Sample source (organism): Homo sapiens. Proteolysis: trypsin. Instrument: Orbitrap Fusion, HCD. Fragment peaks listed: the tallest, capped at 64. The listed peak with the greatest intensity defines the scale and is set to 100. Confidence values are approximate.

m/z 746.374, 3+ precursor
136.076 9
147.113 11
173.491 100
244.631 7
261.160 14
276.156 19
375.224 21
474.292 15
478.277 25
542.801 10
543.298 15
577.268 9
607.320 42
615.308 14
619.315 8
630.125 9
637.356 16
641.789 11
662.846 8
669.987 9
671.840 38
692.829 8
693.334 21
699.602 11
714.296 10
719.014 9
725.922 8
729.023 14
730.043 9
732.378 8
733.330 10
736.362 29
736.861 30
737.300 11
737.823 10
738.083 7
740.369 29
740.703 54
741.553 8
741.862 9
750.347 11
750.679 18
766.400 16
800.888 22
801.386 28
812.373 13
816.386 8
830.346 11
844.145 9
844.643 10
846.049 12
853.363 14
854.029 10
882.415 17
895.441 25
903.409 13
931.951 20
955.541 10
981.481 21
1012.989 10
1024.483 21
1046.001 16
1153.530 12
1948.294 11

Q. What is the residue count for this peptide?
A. A total of 18 residues.

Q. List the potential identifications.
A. {"KKVEEVLEEEEEEYVVEK": "99%"}

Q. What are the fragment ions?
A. 136.076 [imm Y]; 147.113 [y1]; 276.156 [y2]; 375.224 [y3]; 474.292 [y4]; 478.277 [b8^2+]; 542.801 [b9^2+]; 577.268 [y9^2+]; 607.320 [b10^2+]; 637.356 [y5]; 641.789 [y10^2+]; 671.840 [b11^2+]; 736.362 [b12^2+]; 736.861 [b12^2+ iso1]; 740.369 [precursor-H2O^3+]; 740.703 [precursor-NH3^3+]; 766.400 [y6]; 800.888 [b13^2+]; 801.386 [b13^2+ iso1]; 882.415 [b14^2+]; 895.441 [y7]; 931.951 [b15^2+]; 955.541 [b8]; 981.481 [b16^2+]; 1024.483 [y8]; 1046.001 [b17^2+]; 1153.530 [y9]

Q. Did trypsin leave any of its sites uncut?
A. Missed cleavage count: 2; located after K1 and K2.

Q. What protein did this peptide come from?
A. Chromobox protein homolog 1 (CBX1, P83916), residues 8 to 25.

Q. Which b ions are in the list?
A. b8, b9, b10, b11, b12, b13, b14, b15, b16 and b17.

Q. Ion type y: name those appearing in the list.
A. y1, y2, y3, y4, y5, y6, y7, y8, y9 and y10.